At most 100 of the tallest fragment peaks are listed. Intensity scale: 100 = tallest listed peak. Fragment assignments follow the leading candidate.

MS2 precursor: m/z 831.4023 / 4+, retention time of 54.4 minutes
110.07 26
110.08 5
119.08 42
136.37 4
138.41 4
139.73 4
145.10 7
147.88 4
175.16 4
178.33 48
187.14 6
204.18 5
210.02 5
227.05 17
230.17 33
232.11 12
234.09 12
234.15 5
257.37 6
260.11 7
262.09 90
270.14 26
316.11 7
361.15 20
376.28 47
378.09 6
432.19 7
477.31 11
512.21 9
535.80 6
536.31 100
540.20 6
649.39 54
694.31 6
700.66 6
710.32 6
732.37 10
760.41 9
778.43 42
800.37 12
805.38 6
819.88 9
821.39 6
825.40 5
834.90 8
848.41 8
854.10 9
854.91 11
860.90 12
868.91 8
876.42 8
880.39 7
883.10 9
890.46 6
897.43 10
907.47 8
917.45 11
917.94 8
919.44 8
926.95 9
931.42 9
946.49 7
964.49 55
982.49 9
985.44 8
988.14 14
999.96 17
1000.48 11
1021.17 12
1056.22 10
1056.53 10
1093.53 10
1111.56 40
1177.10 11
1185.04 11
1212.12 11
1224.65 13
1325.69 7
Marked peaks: {"376.28": "y1", "536.31": "y2", "649.39": "y3", "778.43": "y4", "1212.12": "y17^2+", "854.10": "y18^3+", "883.10": "y19^3+", "988.14": "y22^3+", "1021.17": "y23^3+", "262.09": "b2", "361.15": "b3", "432.19": "b4", "760.41": "y4-H2O", "876.42": "y5-NH3", "234.09": "a2", "232.11": "int. C[+57.0215]V-CO", "260.11": "int. C[+57.0215]V", "316.11": "int. ADE", "110.07": "imm. H", "230.17": "intact tag"}
Best hit: TC[+57.0215]VADESHAGC[+57.0215]EK[+229.1629]SLHTLFGDELC[+57.0215]K[+229.1629] (confidence 90%)
PTMs: carbamidomethylation on C2, carbamidomethylation on C11, a TMT 6/10/11-plex tag on K13, carbamidomethylation on C24 and a TMT 6/10/11-plex tag on K25 | Formula: C134[13C]8H226N36[15N]2O47S3 | Theoretical neutral mass: 3321.5834 Da | Precursor mass error: -1.0 ppm | Intensity explained: 45% | Cleavages seen: 10 of 24 | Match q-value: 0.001 | Protein's organism: Bos taurus

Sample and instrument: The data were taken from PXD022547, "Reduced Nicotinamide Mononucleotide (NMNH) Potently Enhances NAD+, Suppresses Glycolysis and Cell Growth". Origin (species): Homo sapiens. Experimental condition: material: cultured cells. The protein sample was treated with trypsin for digestion. Note that the data were acquired on Orbitrap Fusion Lumos with HCD fragmentation.